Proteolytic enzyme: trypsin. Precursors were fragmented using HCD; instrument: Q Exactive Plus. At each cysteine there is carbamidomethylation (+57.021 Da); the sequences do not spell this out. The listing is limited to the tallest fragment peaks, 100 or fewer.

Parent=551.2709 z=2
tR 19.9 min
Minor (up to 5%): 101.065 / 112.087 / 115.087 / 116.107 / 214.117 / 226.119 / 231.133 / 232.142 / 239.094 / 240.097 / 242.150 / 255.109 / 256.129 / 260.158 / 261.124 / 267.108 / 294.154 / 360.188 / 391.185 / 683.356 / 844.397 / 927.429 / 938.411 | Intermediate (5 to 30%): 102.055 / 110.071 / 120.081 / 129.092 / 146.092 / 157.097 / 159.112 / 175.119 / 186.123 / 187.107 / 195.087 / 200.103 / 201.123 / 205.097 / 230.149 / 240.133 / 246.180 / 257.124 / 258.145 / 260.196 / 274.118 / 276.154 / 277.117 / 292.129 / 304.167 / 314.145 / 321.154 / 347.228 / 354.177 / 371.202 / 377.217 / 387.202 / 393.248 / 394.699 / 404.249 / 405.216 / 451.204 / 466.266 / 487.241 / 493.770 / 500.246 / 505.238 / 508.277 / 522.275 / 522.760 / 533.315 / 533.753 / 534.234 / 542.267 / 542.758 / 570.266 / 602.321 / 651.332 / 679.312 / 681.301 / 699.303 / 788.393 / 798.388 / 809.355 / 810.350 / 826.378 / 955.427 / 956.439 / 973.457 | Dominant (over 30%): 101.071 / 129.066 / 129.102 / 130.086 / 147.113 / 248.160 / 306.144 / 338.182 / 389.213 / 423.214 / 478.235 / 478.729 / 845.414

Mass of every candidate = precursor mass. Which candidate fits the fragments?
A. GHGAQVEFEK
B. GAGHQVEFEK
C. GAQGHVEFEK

C

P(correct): 0.99
Ions assigned: a2 at 101.071, immonium E at 102.055, immonium H at 110.071, immonium F at 120.081, b2 at 129.066, y1-H2O at 129.102, y1-NH3 at 130.086, y1 at 147.113, int(GH) at 195.087, int(AQ) at 200.103, b3-NH3 at 240.097, b3 at 257.124, y2-H2O at 258.145, y2 at 276.154, int(EF) at 277.117, int(GHV) at 294.154, b4 at 314.145, y6++ at 394.699, y3-H2O at 405.216, y7++ at 423.214, b5 at 451.204, y8-H2O++ at 478.235, y8-NH3++ at 478.729, y8++ at 487.241, y9++ at 522.760, precursor-H2O++ at 542.267, precursor-NH3++ at 542.758, y5 at 651.332, b7 at 679.312, y6 at 788.393, a8 at 798.388, b8-NH3 at 809.355, b8 at 826.378, y7 at 845.414, a9 at 927.429, b9-NH3 at 938.411, b9 at 955.427, y8-NH3 at 956.439